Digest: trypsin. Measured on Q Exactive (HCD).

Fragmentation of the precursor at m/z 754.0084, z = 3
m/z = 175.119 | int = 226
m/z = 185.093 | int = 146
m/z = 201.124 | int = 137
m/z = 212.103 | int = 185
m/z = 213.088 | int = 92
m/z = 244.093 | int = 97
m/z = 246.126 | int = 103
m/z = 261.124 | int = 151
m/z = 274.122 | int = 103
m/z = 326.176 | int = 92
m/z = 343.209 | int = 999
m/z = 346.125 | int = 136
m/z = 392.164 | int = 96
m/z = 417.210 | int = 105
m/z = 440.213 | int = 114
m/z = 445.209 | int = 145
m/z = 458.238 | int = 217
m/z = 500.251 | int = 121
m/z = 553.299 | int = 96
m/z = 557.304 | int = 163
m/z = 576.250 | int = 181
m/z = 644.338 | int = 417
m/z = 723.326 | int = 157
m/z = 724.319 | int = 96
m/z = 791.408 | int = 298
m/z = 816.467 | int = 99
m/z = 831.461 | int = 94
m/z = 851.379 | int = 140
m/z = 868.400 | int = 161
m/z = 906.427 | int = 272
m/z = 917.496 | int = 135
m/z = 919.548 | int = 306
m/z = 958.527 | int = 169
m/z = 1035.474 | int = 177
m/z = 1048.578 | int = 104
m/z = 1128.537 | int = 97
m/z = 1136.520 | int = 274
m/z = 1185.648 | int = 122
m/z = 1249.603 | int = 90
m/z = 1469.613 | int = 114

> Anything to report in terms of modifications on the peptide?
Yes. Modification(s): carbamidomethylation on C8.

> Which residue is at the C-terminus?
Arginine (R).

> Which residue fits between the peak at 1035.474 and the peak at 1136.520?
Gap 101.046: threonine (T), residue mass 101.048.

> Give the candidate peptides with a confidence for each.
{"PSPYMFQC(cam)ITEDFSVDPAR": "99%"}

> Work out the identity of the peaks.
y3 343.209
y6 644.338
y7 791.408
y10 1136.520
y8 906.427
y1 175.119
y4 458.238
b5 576.250
y9 1035.474
y5 557.304
b6 723.326
int PY 261.124
b2 185.093
b4 445.209
b7 851.379
int TED 346.125
b12 1469.613
int C(cam)I 274.122
int C(cam)I-CO 246.126
int PYM 392.164
int DP 213.088
y11 1249.603

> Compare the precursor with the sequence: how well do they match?
m/z calculated: 754.0065. Resulting error: +2.5 ppm.

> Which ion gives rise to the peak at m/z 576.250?
Ion b5 is the peak at m/z 576.250: the first 5 residues (PSPYM), charge 1+.

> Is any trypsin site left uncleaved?
It has none.